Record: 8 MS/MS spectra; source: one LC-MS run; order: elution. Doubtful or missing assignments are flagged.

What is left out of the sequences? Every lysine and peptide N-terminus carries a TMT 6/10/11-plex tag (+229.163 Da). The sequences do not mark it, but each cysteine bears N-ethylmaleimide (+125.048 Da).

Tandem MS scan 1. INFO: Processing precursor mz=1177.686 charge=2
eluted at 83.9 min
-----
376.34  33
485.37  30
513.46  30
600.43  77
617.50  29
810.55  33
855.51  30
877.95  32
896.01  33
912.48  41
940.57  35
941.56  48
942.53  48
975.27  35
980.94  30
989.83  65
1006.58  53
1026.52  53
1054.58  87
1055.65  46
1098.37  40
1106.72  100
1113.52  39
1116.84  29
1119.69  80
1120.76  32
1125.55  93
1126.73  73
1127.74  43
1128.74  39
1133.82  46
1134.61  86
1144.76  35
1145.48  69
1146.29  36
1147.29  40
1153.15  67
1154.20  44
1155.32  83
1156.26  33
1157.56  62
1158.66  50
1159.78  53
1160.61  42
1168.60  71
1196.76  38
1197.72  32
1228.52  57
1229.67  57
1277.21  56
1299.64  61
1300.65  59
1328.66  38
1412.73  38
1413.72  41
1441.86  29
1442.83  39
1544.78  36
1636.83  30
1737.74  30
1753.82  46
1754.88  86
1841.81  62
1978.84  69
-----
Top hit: LGISPLMLAAMN[Deamidated]GHTAAVK
Est. probability: 80%
Runners-up: LGISPLMLAAMNGHTAAVK selected as M+1, probability 10%
A deamidated peptide is hard to tell from a heavier isotope of the unmodified one.
Protein match: Ankyrin repeat domain-containing protein 17 (Ankrd17, Q99NH0); Taxon: Mus musculus
Peak annotations (top candidate):
-----
376.34  33 "y1"
485.37  30 "a3"
513.46  30 "b3"
600.43  77 "b4"
617.50  29 "y4"
810.55  33 "b6"
855.51  30 "y6"
877.95  32 "y15(2+)"
896.01  33 "?"
912.48  41 "y7"
940.57  35 "?"
941.56  48 "b7"
942.53  48 "?"
975.27  35 "?"
980.94  30 "b18-18(2+)"
989.83  65 "?"
1006.58  53 "y18(2+)"
1026.52  53 "?"
1054.58  87 "b8"
1055.65  46 "b8+i"
1098.37  40 "?"
1106.72  100 "?"
1113.52  39 "?"
1116.84  29 "?"
1119.69  80 "?"
1120.76  32 "?"
1125.55  93 "b9"
1126.73  73 "b9+i"
1127.74  43 "?"
1128.74  39 "?"
1133.82  46 "?"
1134.61  86 "?"
1144.76  35 "?"
1145.48  69 "?"
1146.29  36 "?"
1147.29  40 "?"
1153.15  67 "?"
1154.20  44 "?"
1155.32  83 "?"
1156.26  33 "?"
1157.56  62 "?"
1158.66  50 "?"
1159.78  53 "?"
1160.61  42 "?"
1168.60  71 "p-18(2+)"
1196.76  38 "b10"
1197.72  32 "b10+i"
1228.52  57 "?"
1229.67  57 "?"
1277.21  56 "?"
1299.64  61 "?"
1300.65  59 "y11"
1328.66  38 "?"
1412.73  38 "?"
1413.72  41 "y12"
1441.86  29 "?"
1442.83  39 "b12"
1544.78  36 "y13"
1636.83  30 "b14"
1737.74  30 "b15"
1753.82  46 "?"
1754.88  86 "y15"
1841.81  62 "y16"
1978.84  69 "b18"
-----

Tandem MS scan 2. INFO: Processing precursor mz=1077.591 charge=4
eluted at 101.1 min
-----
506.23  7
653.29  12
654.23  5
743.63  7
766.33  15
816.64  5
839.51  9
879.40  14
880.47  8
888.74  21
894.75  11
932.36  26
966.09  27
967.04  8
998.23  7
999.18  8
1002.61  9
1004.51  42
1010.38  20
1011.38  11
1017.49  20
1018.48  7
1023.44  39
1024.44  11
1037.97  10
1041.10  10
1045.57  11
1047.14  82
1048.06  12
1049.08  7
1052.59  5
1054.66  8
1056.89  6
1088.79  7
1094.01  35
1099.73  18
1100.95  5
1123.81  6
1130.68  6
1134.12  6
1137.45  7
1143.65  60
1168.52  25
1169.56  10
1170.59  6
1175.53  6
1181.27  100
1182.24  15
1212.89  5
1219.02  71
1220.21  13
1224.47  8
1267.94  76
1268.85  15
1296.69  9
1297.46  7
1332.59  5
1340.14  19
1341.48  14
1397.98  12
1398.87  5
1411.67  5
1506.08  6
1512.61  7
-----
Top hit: LKPAFIKPYGTVTAANSSFLTDGASAMLIM[Oxidation]SEDR selected as M+1
Est. probability: 95%
Modified residues: oxidation on M30; Calculated monoisotopic mass: 4305.2998 Da; Intensity explained: 61%; Protein match: Trifunctional enzyme subunit beta, mitochondrial (Hadhb, Q99JY0); Taxon: Mus musculus
Peak annotations:
-----
506.23  7 "y4"
653.29  12 "y5"
654.23  5 "y5+i"
743.63  7 "b7(2+)"
766.33  15 "y6"
816.64  5 "?"
839.51  9 "?"
879.40  14 "y7"
880.47  8 "y7+i"
888.74  21 "?"
894.75  11 "b19(3+)"
932.36  26 "b20(3+)"
966.09  27 "b21(3+)"
967.04  8 "?"
998.23  7 "?"
999.18  8 "?"
1002.61  9 "b12(2+)"
1004.51  42 "b22(3+)"
1010.38  20 "y8"
1011.38  11 "y8+i"
1017.49  20 "?"
1018.48  7 "?"
1023.44  39 "b23(3+)"
1024.44  11 "?"
1037.97  10 "?"
1041.10  10 "?"
1045.57  11 "?"
1047.14  82 "b24(3+)"
1048.06  12 "?"
1049.08  7 "?"
1052.59  5 "b13(2+)"
1054.66  8 "?"
1056.89  6 "?"
1088.79  7 "?"
1094.01  35 "?"
1099.73  18 "b26(3+)"
1100.95  5 "?"
1123.81  6 "b15(2+)"
1130.68  6 "?"
1134.12  6 "?"
1137.45  7 "?"
1143.65  60 "b27(3+) or y22-18(2+)"
1168.52  25 "y10"
1169.56  10 "y10+i"
1170.59  6 "?"
1175.53  6 "?"
1181.27  100 "?"
1182.24  15 "?"
1212.89  5 "?"
1219.02  71 "b29(3+)"
1220.21  13 "?"
1224.47  8 "b17(2+)"
1267.94  76 "b18(2+)"
1268.85  15 "?"
1296.69  9 "y12 or b31(3+)"
1297.46  7 "?"
1332.59  5 "?"
1340.14  19 "?"
1341.48  14 "b19(2+)"
1397.98  12 "b20(2+)"
1398.87  5 "?"
1411.67  5 "?"
1506.08  6 "b22(2+)"
1512.61  7 "y14"
-----

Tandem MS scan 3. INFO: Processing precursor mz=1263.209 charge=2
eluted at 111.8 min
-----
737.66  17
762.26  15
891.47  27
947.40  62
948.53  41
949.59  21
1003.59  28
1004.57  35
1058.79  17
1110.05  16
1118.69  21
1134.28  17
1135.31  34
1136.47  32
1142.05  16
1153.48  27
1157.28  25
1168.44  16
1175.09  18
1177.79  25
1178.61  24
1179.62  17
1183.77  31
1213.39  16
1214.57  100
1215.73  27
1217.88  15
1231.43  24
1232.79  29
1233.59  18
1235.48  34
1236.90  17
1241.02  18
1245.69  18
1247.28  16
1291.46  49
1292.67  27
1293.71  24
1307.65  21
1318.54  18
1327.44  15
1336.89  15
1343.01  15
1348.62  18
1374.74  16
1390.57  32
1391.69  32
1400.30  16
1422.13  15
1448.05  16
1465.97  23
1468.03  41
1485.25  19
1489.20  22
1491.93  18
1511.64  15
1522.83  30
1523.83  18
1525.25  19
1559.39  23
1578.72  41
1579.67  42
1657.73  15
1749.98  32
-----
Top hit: ASSSTINLMVN[Deamidated]TEPLFLTK
Est. probability: 60%
Peak annotations:
-----
737.66  17 "y4"
762.26  15 "?"
891.47  27 "?"
947.40  62 "y6"
948.53  41 "y6+i"
949.59  21 "?"
1003.59  28 "b8"
1004.57  35 "?"
1058.79  17 "?"
1110.05  16 "?"
1118.69  21 "?"
1134.28  17 "?"
1135.31  34 "?"
1136.47  32 "?"
1142.05  16 "?"
1153.48  27 "?"
1157.28  25 "?"
1168.44  16 "?"
1175.09  18 "?"
1177.79  25 "y8"
1178.61  24 "?"
1179.62  17 "?"
1183.77  31 "?"
1213.39  16 "?"
1214.57  100 "?"
1215.73  27 "?"
1217.88  15 "?"
1231.43  24 "?"
1232.79  29 "?"
1233.59  18 "?"
1235.48  34 "?"
1236.90  17 "?"
1241.02  18 "?"
1245.69  18 "?"
1247.28  16 "?"
1291.46  49 "?"
1292.67  27 "?"
1293.71  24 "?"
1307.65  21 "?"
1318.54  18 "?"
1327.44  15 "?"
1336.89  15 "?"
1343.01  15 "?"
1348.62  18 "b11"
1374.74  16 "y10-17"
1390.57  32 "?"
1391.69  32 "y10"
1400.30  16 "?"
1422.13  15 "?"
1448.05  16 "?"
1465.97  23 "?"
1468.03  41 "?"
1485.25  19 "?"
1489.20  22 "?"
1491.93  18 "?"
1511.64  15 "?"
1522.83  30 "y11"
1523.83  18 "y11+i"
1525.25  19 "?"
1559.39  23 "?"
1578.72  41 "b13"
1579.67  42 "b13+i"
1657.73  15 "b14-18"
1749.98  32 "y13"
-----

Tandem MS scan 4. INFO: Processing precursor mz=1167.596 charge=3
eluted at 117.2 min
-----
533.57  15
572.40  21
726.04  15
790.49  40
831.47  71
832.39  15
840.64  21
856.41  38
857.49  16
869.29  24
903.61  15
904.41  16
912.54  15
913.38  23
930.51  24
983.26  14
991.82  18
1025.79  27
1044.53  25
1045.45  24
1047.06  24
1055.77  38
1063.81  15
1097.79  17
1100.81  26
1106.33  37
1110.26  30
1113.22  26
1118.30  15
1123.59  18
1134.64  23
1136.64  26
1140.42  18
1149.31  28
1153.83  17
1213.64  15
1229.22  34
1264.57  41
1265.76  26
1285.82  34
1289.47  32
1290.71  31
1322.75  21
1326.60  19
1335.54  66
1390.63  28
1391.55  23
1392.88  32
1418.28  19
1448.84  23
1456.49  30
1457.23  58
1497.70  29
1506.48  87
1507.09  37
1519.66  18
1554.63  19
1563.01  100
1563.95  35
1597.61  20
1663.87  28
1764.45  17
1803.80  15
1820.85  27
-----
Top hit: LNDHFPLVVWQTGSGTQTNMNVNEVISNR selected as M+1
Est. probability: 35%
Runners-up: LNDHFPLVVWQ[Deamidated]TGSGTQTNMNVNEVISNR, probability 20%; LNDHFPLVVWQTGSGTQ[Deamidated]TNMNVNEVISNR, probability 10%; LNDHFPLVVWQTGSGTQTNMN[Deamidated]VNEVISNR, probability 5%
Peak annotations (top candidate):
-----
533.57  15 "?"
572.40  21 "b3"
726.04  15 "b10(2+)"
790.49  40 "?"
831.47  71 "y7"
832.39  15 "y7+i"
840.64  21 "b12(2+)"
856.41  38 "b5"
857.49  16 "b5+i"
869.29  24 "b13(2+)"
903.61  15 "b14-18(2+)"
904.41  16 "?"
912.54  15 "b14(2+) or y8-18"
913.38  23 "y8-17"
930.51  24 "y8"
983.26  14 "?"
991.82  18 "b16(2+)"
1025.79  27 "y19(2+)"
1044.53  25 "y9"
1045.45  24 "?"
1047.06  24 "?"
1055.77  38 "b17(2+)"
1063.81  15 "?"
1097.79  17 "?"
1100.81  26 "?"
1106.33  37 "b18(2+)"
1110.26  30 "?"
1113.22  26 "?"
1118.30  15 "y20(2+)"
1123.59  18 "?"
1134.64  23 "?"
1136.64  26 "?"
1140.42  18 "?"
1149.31  28 "?"
1153.83  17 "?"
1213.64  15 "?"
1229.22  34 "?"
1264.57  41 "b9"
1265.76  26 "b9+i"
1285.82  34 "b21(2+)"
1289.47  32 "y11"
1290.71  31 "?"
1322.75  21 "y24(2+)"
1326.60  19 "?"
1335.54  66 "b22(2+)"
1390.63  28 "y12"
1391.55  23 "y12+i"
1392.88  32 "?"
1418.28  19 "?"
1448.84  23 "?"
1456.49  30 "b24(2+) or y26-17(2+)"
1457.23  58 "?"
1497.70  29 "?"
1506.48  87 "b25(2+)"
1507.09  37 "?"
1519.66  18 "?"
1554.63  19 "?"
1563.01  100 "b26(2+)"
1563.95  35 "?"
1597.61  20 "?"
1663.87  28 "?"
1764.45  17 "?"
1803.80  15 "y17-17"
1820.85  27 "y17"
-----

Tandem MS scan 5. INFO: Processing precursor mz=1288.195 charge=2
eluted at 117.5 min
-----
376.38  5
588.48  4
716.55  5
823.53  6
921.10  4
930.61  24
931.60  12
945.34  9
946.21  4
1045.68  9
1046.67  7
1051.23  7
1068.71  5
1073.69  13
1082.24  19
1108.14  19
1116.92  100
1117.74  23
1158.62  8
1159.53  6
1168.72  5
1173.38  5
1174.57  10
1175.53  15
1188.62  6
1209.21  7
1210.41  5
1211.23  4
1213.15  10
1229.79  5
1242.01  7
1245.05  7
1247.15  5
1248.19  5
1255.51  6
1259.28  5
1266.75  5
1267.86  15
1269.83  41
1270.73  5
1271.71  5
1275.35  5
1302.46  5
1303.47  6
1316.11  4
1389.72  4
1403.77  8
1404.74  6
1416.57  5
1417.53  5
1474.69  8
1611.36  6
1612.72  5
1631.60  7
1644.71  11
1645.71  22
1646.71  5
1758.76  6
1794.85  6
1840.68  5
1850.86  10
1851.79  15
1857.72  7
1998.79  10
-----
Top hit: IPHFGYCDEIDLTQLVK selected as M+1
Est. probability: 75%
Runners-up: IPHFGYCDEIDLTQ[Deamidated]LVK, probability 20%
A deamidated peptide is hard to tell from a heavier isotope of the unmodified one.
Protein match: Lipoamide acyltransferase component of branched-chain alpha-keto acid dehydrogenase complex, mitochondrial (Dbt, P53395); Taxon: Mus musculus
Peak annotations (top candidate):
-----
376.38  5 "y1"
588.48  4 "y3"
716.55  5 "y4"
823.53  6 "?"
921.10  4 "?"
930.61  24 "y6"
931.60  12 "y6+i"
945.34  9 "?"
946.21  4 "?"
1045.68  9 "y7"
1046.67  7 "y7+i"
1051.23  7 "?"
1068.71  5 "?"
1073.69  13 "?"
1082.24  19 "?"
1108.14  19 "?"
1116.92  100 "y16(2+)"
1117.74  23 "?"
1158.62  8 "y8"
1159.53  6 "y8+i"
1168.72  5 "?"
1173.38  5 "?"
1174.57  10 "?"
1175.53  15 "?"
1188.62  6 "?"
1209.21  7 "?"
1210.41  5 "?"
1211.23  4 "?"
1213.15  10 "?"
1229.79  5 "?"
1242.01  7 "?"
1245.05  7 "?"
1247.15  5 "?"
1248.19  5 "?"
1255.51  6 "?"
1259.28  5 "?"
1266.75  5 "?"
1267.86  15 "?"
1269.83  41 "?"
1270.73  5 "?"
1271.71  5 "?"
1275.35  5 "?"
1302.46  5 "?"
1303.47  6 "?"
1316.11  4 "?"
1389.72  4 "?"
1403.77  8 "?"
1404.74  6 "?"
1416.57  5 "b9"
1417.53  5 "b9+i"
1474.69  8 "?"
1611.36  6 "?"
1612.72  5 "y11-18"
1631.60  7 "?"
1644.71  11 "b11"
1645.71  22 "?"
1646.71  5 "?"
1758.76  6 "?"
1794.85  6 "?"
1840.68  5 "?"
1850.86  10 "y13"
1851.79  15 "?"
1857.72  7 "?"
1998.79  10 "?"
-----

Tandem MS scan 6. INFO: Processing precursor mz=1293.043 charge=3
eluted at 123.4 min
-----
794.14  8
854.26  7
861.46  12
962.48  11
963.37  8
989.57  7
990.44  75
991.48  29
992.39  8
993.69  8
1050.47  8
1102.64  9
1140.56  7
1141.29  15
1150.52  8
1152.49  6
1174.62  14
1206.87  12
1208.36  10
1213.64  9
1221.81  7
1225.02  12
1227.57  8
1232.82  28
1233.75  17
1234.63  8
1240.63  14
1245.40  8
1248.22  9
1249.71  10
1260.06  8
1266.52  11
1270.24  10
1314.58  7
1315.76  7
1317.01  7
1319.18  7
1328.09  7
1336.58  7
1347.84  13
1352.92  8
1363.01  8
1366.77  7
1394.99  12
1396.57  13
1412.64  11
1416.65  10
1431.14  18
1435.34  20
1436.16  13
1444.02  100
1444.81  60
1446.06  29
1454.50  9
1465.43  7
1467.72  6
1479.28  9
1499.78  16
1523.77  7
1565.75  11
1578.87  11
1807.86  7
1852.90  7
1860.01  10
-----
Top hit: TENSSLEPPEVPSPILQNEAALEVLQESIKR selected as M+1
Est. probability: 55%
Runners-up: TEN[Deamidated]SSLEPPEVPSPILQNEAALEVLQESIKR, probability 5%
Peak annotations (top candidate):
-----
794.14  8 "?"
854.26  7 "?"
861.46  12 "y5"
962.48  11 "a7"
963.37  8 "?"
989.57  7 "y6"
990.44  75 "b7"
991.48  29 "b7+i"
992.39  8 "?"
993.69  8 "?"
1050.47  8 "?"
1102.64  9 "y7"
1140.56  7 "y18(2+)"
1141.29  15 "?"
1150.52  8 "?"
1152.49  6 "?"
1174.62  14 "?"
1206.87  12 "?"
1208.36  10 "?"
1213.64  9 "?"
1221.81  7 "?"
1225.02  12 "?"
1227.57  8 "?"
1232.82  28 "y20(2+)"
1233.75  17 "?"
1234.63  8 "?"
1240.63  14 "?"
1245.40  8 "?"
1248.22  9 "?"
1249.71  10 "?"
1260.06  8 "?"
1266.52  11 "?"
1270.24  10 "?"
1314.58  7 "?"
1315.76  7 "?"
1317.01  7 "?"
1319.18  7 "?"
1328.09  7 "?"
1336.58  7 "?"
1347.84  13 "?"
1352.92  8 "?"
1363.01  8 "?"
1366.77  7 "?"
1394.99  12 "?"
1396.57  13 "?"
1412.64  11 "b11"
1416.65  10 "?"
1431.14  18 "?"
1435.34  20 "?"
1436.16  13 "?"
1444.02  100 "?"
1444.81  60 "?"
1446.06  29 "?"
1454.50  9 "?"
1465.43  7 "?"
1467.72  6 "?"
1479.28  9 "?"
1499.78  16 "?"
1523.77  7 "?"
1565.75  11 "?"
1578.87  11 "?"
1807.86  7 "?"
1852.90  7 "?"
1860.01  10 "?"
-----

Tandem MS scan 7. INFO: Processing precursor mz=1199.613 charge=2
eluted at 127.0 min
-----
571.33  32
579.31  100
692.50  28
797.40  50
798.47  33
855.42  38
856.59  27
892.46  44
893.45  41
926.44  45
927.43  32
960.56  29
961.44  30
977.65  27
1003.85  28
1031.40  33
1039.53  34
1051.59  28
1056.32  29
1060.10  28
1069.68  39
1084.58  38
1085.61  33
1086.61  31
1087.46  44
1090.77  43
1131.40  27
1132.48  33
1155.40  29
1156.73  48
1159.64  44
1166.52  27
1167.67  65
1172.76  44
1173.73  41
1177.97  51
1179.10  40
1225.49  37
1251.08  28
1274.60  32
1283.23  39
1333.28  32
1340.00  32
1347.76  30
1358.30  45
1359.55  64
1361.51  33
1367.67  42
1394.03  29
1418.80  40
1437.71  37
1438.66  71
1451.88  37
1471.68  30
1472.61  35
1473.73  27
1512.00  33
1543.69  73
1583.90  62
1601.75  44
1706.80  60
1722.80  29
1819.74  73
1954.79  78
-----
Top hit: FSDIYALCVAYPEPLGER selected as M+1
Est. probability: 90%
Modified residues: only the fixed ones; Calculated monoisotopic mass: 2396.1925 Da; Intensity explained: 21%; Protein match: Cullin-2 (Cul2, Q9D4H8); Taxon: Mus musculus
Peak annotations:
-----
571.33  32 "y5"
579.31  100 "b3"
692.50  28 "b4"
797.40  50 "y7"
798.47  33 "y7+i"
855.42  38 "b5"
856.59  27 "b5+i"
892.46  44 "?"
893.45  41 "?"
926.44  45 "b6"
927.43  32 "b6+i"
960.56  29 "y8"
961.44  30 "?"
977.65  27 "?"
1003.85  28 "?"
1031.40  33 "y9"
1039.53  34 "b7"
1051.59  28 "?"
1056.32  29 "?"
1060.10  28 "?"
1069.68  39 "?"
1084.58  38 "?"
1085.61  33 "?"
1086.61  31 "?"
1087.46  44 "?"
1090.77  43 "?"
1131.40  27 "?"
1132.48  33 "?"
1155.40  29 "?"
1156.73  48 "?"
1159.64  44 "?"
1166.52  27 "?"
1167.67  65 "?"
1172.76  44 "?"
1173.73  41 "?"
1177.97  51 "?"
1179.10  40 "?"
1225.49  37 "?"
1251.08  28 "?"
1274.60  32 "?"
1283.23  39 "?"
1333.28  32 "?"
1340.00  32 "?"
1347.76  30 "?"
1358.30  45 "?"
1359.55  64 "?"
1361.51  33 "?"
1367.67  42 "?"
1394.03  29 "?"
1418.80  40 "?"
1437.71  37 "b10"
1438.66  71 "?"
1451.88  37 "?"
1471.68  30 "y12"
1472.61  35 "?"
1473.73  27 "?"
1512.00  33 "?"
1543.69  73 "?"
1583.90  62 "?"
1601.75  44 "?"
1706.80  60 "?"
1722.80  29 "?"
1819.74  73 "?"
1954.79  78 "?"
-----

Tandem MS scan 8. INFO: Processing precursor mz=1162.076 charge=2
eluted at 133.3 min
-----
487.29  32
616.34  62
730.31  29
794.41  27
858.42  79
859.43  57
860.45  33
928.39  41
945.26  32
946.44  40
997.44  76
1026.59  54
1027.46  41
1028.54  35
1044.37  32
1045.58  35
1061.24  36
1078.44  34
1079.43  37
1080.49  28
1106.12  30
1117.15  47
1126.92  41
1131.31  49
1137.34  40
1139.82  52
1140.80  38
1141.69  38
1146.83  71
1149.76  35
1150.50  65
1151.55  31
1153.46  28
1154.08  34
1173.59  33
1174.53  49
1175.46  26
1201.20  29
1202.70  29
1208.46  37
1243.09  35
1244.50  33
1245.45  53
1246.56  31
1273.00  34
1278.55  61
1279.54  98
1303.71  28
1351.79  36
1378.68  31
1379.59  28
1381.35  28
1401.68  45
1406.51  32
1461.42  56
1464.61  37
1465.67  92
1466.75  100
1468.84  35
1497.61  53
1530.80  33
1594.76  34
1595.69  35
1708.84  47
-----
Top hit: QEELESVEAGVQ[Deamidated]GGAFEGTR
Est. probability: 55%
Peak annotations:
-----
487.29  32 "b2"
616.34  62 "b3"
730.31  29 "?"
794.41  27 "y8"
858.42  79 "b5"
859.43  57 "?"
860.45  33 "?"
928.39  41 "b6-17"
945.26  32 "?"
946.44  40 "?"
997.44  76 "?"
1026.59  54 "?"
1027.46  41 "?"
1028.54  35 "?"
1044.37  32 "b7"
1045.58  35 "?"
1061.24  36 "?"
1078.44  34 "?"
1079.43  37 "y11"
1080.49  28 "y11+i"
1106.12  30 "?"
1117.15  47 "?"
1126.92  41 "?"
1131.31  49 "?"
1137.34  40 "?"
1139.82  52 "?"
1140.80  38 "?"
1141.69  38 "?"
1146.83  71 "?"
1149.76  35 "?"
1150.50  65 "y12"
1151.55  31 "y12+i"
1153.46  28 "?"
1154.08  34 "?"
1173.59  33 "b8"
1174.53  49 "?"
1175.46  26 "?"
1201.20  29 "?"
1202.70  29 "?"
1208.46  37 "?"
1243.09  35 "?"
1244.50  33 "b9"
1245.45  53 "?"
1246.56  31 "?"
1273.00  34 "?"
1278.55  61 "?"
1279.54  98 "y13"
1303.71  28 "?"
1351.79  36 "?"
1378.68  31 "y14"
1379.59  28 "y14+i"
1381.35  28 "?"
1401.68  45 "?"
1406.51  32 "?"
1461.42  56 "?"
1464.61  37 "?"
1465.67  92 "y15"
1466.75  100 "y15+i"
1468.84  35 "?"
1497.61  53 "?"
1530.80  33 "?"
1594.76  34 "y16"
1595.69  35 "y16+i"
1708.84  47 "?"
-----

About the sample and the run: Species: Mus musculus. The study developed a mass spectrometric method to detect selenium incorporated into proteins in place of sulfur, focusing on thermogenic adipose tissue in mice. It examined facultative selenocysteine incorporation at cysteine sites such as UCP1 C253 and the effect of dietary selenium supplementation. Digested with trypsin. Acquisition: CID on LTQ Orbitrap Velos. Fragments were measured at unit resolution, so match them within 0.5 m/z.